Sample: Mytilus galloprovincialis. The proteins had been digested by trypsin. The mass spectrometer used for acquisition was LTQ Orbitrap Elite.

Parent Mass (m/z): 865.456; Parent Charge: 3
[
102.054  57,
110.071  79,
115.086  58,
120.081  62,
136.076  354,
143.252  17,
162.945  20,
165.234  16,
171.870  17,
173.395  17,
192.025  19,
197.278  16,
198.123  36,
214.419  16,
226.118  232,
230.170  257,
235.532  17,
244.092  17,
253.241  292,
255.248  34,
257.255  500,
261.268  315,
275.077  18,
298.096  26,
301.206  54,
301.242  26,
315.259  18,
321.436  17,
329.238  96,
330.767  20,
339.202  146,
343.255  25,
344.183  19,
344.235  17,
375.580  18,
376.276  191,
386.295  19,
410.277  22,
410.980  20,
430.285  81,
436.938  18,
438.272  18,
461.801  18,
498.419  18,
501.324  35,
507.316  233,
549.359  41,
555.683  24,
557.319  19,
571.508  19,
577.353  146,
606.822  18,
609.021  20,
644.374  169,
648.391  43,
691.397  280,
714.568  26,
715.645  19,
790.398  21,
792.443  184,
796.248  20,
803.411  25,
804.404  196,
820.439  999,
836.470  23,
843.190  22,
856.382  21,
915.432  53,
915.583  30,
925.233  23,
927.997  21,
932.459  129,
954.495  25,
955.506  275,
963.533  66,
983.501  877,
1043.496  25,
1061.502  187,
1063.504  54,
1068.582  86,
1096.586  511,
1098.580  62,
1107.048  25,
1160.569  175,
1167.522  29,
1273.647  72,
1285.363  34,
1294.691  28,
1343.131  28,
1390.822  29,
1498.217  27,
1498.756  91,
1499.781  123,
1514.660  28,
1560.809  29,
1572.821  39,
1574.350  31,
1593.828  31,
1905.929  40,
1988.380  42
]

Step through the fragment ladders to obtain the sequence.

The precursor at m/z 865.456 with charge 3+ has a neutral mass of 2593.346 Da.

We read the y series from the C-terminus, starting from water plus a proton (19.018):
y1 376.276: +357.258 = K(+229.16)
y2 507.316: +131.040 = M
y3 644.374: +137.058 = H
y4 804.404: +160.030 = C(+57.02)
y5 932.459: +128.055 = Q
y6 1061.502: +129.043 = E
y7 1160.569: +99.067 = V
y8 1273.647: +113.078 = L/I
y10 1498.756: +225.109 = a gap that fits P + Q (order open)
Last y ion to whole peptide (MH+): 1095.60 = a stretch of undetermined residues

With a proton (1.007) as the starting point, the b ladder from the N-terminus reads:
b1 329.238: +328.231 = V with the terminal +229.16
b2 430.285: +101.047 = T
b3 577.353: +147.068 = F
b4 691.397: +114.044 = N
b5 820.439: +129.042 = E
b6 983.501: +163.062 = Y
b7 1096.586: +113.085 = L/I

So far the sequence reads (tmt)-VTFNEYL[225.109 Da]LVEQC(cam)HMK(tmt), with masses in place of the unread parts. L = Leu or Ile.

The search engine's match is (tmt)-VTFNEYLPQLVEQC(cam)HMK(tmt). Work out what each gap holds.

225.109: PQ, 225.111 by calculation
Its calculated mass is 2593.344 Da, and the precursor gives 2593.346.

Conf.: 0.99
Interpreted peaks:
mz,ion
376.28,y1
507.32,y2
644.37,y3
804.40,y4
932.46,y5
1061.50,y6
1160.57,y7
1273.65,y8
1498.76,y10
329.24,b1
430.29,b2
577.35,b3
691.40,b4
820.44,b5
983.50,b6
1096.59,b7
915.43,y5-NH3
1043.50,y6-H2O
1593.83,y11-H2O
803.41,b5-NH3
301.24,a1
549.36,a3
792.44,a5
955.51,a6
198.12,internal-PQ-CO
226.12,internal-PQ
244.09,internal-NE
298.10,internal-C(cam)H
339.20,internal-LPQ
438.27,internal-PQLV
102.05,imm(E)
110.07,imm(H)
120.08,imm(F)
136.08,imm(Y)
230.17,intact tag